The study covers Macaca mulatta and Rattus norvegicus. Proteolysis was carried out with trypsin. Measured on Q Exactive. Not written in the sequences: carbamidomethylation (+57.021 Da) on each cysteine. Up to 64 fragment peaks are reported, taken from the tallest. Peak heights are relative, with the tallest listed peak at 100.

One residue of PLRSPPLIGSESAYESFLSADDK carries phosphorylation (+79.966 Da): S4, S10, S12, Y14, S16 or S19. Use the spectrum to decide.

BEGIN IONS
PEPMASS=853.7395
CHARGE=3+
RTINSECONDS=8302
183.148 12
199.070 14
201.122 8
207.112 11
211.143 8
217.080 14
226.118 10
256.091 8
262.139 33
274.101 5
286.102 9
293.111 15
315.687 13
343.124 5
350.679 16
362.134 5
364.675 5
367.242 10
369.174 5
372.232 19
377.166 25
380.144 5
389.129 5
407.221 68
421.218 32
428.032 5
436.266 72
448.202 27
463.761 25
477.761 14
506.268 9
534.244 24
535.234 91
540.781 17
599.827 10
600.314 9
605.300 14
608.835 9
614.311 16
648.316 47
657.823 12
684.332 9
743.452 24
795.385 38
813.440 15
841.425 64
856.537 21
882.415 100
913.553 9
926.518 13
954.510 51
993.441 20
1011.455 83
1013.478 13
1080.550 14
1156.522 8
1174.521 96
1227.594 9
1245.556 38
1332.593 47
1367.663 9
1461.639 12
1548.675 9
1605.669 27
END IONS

The assignment to S4 agrees with b7^2+ at 421.218, b7 at 841.425 and b8 at 954.510, while the assignment to S10 does not. The observation of b7 at 841.425, b8 at 954.510 and y12 at 1332.593 is consistent with S4 and inconsistent with S12. There is a fit between b7 at 841.425, b8 at 954.510 and y10 at 1174.521 and S4, and none between b7 at 841.425, b8 at 954.510 and y10 at 1174.521 and Y14. S4 carries the modification: PLRS(+79.97)PPLIGSESAYESFLSADDK.

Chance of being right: 0.99
What each peak is: y2 262.139; y3 377.166; y4 448.202; y5 535.234; y6 648.316; y7 795.385; y8 882.415; y9 1011.455; y10 1174.521; y11 1245.556; y12 1332.593; y13 1461.639; y14 1548.675; y15 1605.669; y19^2+ 1013.478; b2 211.143; b3 367.242; b4 534.244; b6^2+ 364.675; b7 841.425; b7^2+ 421.218; b8 954.510; b8^2+ 477.761; b9^2+ 506.268; b11 1227.594; b11^2+ 614.311; b12^2+ 657.823; y9-H2O 993.441; y10-H2O 1156.522; b4-H3PO4 436.266; b6-H3PO4^2+ 315.687; b7-H3PO4 743.452; b7-H3PO4^2+ 372.232; b8-H3PO4 856.537; b9-H3PO4 913.553; b10-H2O 1080.550; b10-H2O^2+ 540.781; b11-H2O^2+ 605.300; b12-H3PO4^2+ 608.835; b13-H2O 1367.663; b13-H2O^2+ 684.332; a2 183.148; a7 813.440; a8 926.518; SE-H2O internal 199.070; LS internal 201.122; SE internal 217.080; GSE-H2O internal 256.091; GSE internal 274.101; YE internal 293.111; YES-H2O internal 362.134; YES internal 380.144; SADD internal 389.129